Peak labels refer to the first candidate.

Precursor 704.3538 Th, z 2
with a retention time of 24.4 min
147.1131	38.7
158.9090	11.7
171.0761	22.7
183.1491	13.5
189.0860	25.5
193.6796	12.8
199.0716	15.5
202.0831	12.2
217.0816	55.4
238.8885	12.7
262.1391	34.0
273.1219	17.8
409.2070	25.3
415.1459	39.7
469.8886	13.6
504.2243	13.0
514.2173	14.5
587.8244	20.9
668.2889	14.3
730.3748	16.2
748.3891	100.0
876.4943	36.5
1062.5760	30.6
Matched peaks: y6 (748.39); b2 (217.08); b4-H2O (415.15); y1 (147.11); y7 (876.49); y2 (262.14); y9 (1062.58); a2 (189.09); y3 (409.21); y6-H2O (730.37); b2-H2O (199.07); b5-H2O (514.22)
Suggested sequence: TDESVKPIEFDK - 99%
Chemical formula: C62H98N14O23 | Calculated mass: 1406.6929 Da | Precursor mass error: +0.1 ppm | Explained intensity: 72% | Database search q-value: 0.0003 | Precursor neutral mass: 1406.693 Da

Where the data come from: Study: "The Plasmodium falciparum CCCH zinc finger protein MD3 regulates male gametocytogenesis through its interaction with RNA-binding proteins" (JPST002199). Conditions of this sample: organism: Plasmodium falciparum. Protein digestion was performed with trypsin. Fragmentation technique: HCD.